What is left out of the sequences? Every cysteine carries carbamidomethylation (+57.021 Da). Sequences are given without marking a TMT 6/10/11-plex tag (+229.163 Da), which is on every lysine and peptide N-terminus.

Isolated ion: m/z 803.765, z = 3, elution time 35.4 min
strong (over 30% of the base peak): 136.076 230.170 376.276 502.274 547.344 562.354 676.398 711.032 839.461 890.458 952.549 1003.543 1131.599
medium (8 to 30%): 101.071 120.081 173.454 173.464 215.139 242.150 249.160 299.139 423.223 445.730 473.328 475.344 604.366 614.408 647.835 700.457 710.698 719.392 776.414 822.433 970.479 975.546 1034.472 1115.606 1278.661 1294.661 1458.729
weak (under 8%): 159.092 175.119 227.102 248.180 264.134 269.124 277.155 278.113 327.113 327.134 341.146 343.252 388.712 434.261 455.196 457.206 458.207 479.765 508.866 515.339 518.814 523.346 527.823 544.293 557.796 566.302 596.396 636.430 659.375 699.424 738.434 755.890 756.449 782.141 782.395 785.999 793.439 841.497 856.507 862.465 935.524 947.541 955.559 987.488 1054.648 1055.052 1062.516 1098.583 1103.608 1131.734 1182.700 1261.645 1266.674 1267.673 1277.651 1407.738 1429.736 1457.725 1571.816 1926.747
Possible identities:
1. FGIGDGNLQYYLYNWK, 0.90
PTMs: only the fixed ones | Formula: C110[13C]8H167N23[15N]2O29 | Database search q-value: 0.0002 | Protein: Glycylpeptide N-tetradecanoyltransferase 1 (NMT1, P30419) | Location: 467-482 | Protein's organism: Homo sapiens | Precursor neutral mass: 2408.273 Da
Annotated peaks:
- imm Q, 101.071
- imm F, 120.081
- imm Y, 136.076
- imm W, 159.092
- intact tag, 230.170
- int LQ, 242.150
- int YL-CO, 249.160
- int YL, 277.155
- int YN, 278.113
- int YY-CO, 299.139
- int YY, 327.134
- y1, 376.276
- b2, 434.261
- b3, 547.344
- y2, 562.354
- b4, 604.366
- y3-NH3, 659.375
- y3, 676.398
- b5, 719.392
- b6, 776.414
- y4-NH3, 822.433
- y4, 839.461
- a7, 862.465
- b7, 890.458
- y5-NH3, 935.524
- y5, 952.549
- a8, 975.546
- b8, 1003.543
- y6-NH3, 1098.583
- a9, 1103.608
- y6, 1115.606
- b9, 1131.599
- y7-NH3, 1261.645
- a10, 1266.674
- a10 13C, 1267.673
- y7, 1278.661
- b10, 1294.661
- a11, 1429.736
- b11, 1457.725
- b11 13C, 1458.729

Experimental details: The sample was obtained from Homo sapiens. Conditions of this sample: material: sperm from semen; clinical group: normal. enzyme=trypsin. Instrument: Orbitrap Fusion (fragmentation by HCD).